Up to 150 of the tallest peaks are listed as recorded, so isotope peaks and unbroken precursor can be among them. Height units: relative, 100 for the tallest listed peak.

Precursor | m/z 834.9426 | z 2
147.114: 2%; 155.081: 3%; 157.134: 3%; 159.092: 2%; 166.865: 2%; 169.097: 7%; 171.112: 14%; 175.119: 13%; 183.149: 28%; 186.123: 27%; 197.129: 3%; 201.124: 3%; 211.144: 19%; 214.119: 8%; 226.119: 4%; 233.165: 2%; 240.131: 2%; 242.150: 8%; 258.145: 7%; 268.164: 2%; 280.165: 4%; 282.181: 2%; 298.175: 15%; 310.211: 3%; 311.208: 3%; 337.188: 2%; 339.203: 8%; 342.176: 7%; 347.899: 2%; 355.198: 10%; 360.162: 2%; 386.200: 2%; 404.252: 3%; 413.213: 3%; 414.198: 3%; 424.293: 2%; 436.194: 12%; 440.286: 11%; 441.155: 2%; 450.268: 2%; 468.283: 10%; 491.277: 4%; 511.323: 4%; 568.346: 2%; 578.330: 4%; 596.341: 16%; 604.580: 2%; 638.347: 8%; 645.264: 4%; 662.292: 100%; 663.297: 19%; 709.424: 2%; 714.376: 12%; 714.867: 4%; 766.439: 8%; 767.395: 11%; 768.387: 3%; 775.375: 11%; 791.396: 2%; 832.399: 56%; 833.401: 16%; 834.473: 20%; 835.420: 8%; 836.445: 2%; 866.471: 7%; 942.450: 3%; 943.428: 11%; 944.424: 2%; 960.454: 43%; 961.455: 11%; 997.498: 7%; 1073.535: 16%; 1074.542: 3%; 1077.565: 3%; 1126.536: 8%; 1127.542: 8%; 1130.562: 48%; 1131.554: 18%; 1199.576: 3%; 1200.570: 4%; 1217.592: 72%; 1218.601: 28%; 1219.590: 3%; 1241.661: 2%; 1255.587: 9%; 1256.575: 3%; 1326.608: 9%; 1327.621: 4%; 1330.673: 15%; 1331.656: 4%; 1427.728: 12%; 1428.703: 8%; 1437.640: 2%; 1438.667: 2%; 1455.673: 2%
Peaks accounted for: 662.29 y5; 1217.59 y11; 832.40 y7; 1130.56 y10; 960.45 y8; 183.15 int(PL-28); 1218.60 y11 M+1; 211.14 int(PL); 663.30 y5 M+1; 1073.54 y9; 596.34 b7; 833.40 y7 M+1; 1330.67 y12; 298.18 int(PLS); 171.11 b2; 175.12 y1; 436.19 y3; 1427.73 y13; 775.38 y6; 961.46 y8 M+1; 943.43 y8-17; 468.28 int(PLSGL); 355.20 int(PLSG); 242.15 b3; 339.20 b4; 169.10 int(AP); 258.15 int(LSG); 226.12 int(GAP); 645.26 y5-17; 1200.57 y11-17; 578.33 b7-18; 280.17 int(PLS-18); 1074.54 y9 M+1; 942.45 y8-18; 311.21 a4; 1199.58 y11-18; 201.12 int(LS); 268.16 int(GLP); 282.18 int(APL); 944.42 y8-17 M+1; 568.35 a7; 709.42 b8; 386.20 int(SGLQ)
Rank 1: LGAPLSGLQGLPEC[Carbamidomethyl]TR, probability 0.99
Modifications: carbamidomethylation on C14
Elemental formula: C71H121N21O23S
Precursor error: +2.5 ppm
Explained intensity: 70%
Bonds covered: 12 of 15
Source protein: PDZ and LIM domain protein 4 (PDLIM4, P50479)
Species: Homo sapiens
Observed mass: 1667.871 Da
Order taken from the database: L1-G2, P12-E13, C14-T15

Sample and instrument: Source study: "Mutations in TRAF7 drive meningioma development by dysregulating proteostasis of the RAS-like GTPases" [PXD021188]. This sample is of Homo sapiens origin. Tryptic digests of meningeal cells; about 3 µg peptides on an Ultimate 3000 RSLCnano with in-house C18 column and 140 min gradient, coupled to a Q Exactive HF; data-dependent top-16 acquisition, positive mode, HCD. Protease: trypsin. Analysis was carried out on Q Exactive HF.